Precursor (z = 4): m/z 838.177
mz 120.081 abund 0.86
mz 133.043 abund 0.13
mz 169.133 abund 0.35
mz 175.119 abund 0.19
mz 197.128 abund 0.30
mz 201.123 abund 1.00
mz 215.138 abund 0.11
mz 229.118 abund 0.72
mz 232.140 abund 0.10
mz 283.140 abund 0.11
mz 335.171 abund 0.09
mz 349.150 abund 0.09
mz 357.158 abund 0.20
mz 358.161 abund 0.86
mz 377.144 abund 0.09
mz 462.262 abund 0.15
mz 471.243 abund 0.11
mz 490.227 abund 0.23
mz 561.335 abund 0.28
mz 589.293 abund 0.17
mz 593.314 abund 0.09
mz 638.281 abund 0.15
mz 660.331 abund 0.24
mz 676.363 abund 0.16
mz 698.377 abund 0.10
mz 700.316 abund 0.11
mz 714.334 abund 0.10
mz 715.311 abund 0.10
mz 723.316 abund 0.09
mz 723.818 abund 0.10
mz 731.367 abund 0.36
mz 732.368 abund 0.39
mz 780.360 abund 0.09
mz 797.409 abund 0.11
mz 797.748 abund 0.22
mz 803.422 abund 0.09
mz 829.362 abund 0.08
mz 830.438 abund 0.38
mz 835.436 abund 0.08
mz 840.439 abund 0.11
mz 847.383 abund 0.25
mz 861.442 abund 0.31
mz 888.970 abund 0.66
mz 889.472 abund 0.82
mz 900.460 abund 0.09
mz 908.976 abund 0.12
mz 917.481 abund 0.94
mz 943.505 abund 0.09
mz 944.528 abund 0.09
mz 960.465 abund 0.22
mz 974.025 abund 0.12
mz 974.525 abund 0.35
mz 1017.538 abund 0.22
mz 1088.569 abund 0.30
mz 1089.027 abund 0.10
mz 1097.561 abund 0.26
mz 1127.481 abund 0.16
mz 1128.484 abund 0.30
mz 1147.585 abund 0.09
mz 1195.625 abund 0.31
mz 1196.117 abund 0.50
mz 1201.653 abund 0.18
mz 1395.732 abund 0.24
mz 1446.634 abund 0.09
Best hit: DIEIGDGFLPVC[Carbamidomethyl]SLGPGQVGHLNLGQDVSSLR (confidence 99%)
Mods: carbamidomethylation on C12
Share of listed intensity explained: 75%
Backbone bonds with an ion: 21 of 31
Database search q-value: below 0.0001
Observed mass: 3348.679 Da
Residues the ladder does not order: D1-I2, G5-G7, P10-V11, G17-V19, G20-H21, G25-Q26, S29-L31
Interpreted peaks: y1 at 175.119, y4 at 462.262, y5 at 561.335, y6 at 676.363, y8 at 861.442, y9 at 974.525, y10 at 1088.569, y11 at 1201.653, y13 at 1395.732, y13(2+) at 698.377, y16(2+) at 840.439, y17(2+) at 888.970, y18(2+) at 917.481, y19(2+) at 974.025, y20(2+) at 1017.538, y21(2+) at 1097.561, y23(2+) at 1195.625, y23(3+) at 797.409, b2 at 229.118, b3 at 358.161, b4 at 471.243, b7 at 700.316, b8 at 847.383, b9 at 960.465, y15-17(2+) at 803.422, y18-17(2+) at 908.976, a2 at 201.123, int PV-28 at 169.133, int PV at 197.128, int PGQ at 283.140, int PVC[Carbamidomethyl] at 357.158, int GDGF at 377.144, F immonium at 120.081, C(cam) immonium at 133.043, y23(3+) M+1 at 797.748, y17(2+) M+1 at 889.472, y23(2+) M+1 at 1196.117

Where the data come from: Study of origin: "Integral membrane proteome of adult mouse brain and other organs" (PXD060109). The sample was obtained from Mus musculus. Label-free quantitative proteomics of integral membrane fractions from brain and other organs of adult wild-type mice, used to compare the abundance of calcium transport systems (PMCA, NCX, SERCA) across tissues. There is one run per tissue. Sample details: genotype: wild type; material: skeletal muscle; extract: integral membrane fraction (carbonate-extracted); time: adult. For digestion, trypsin was used.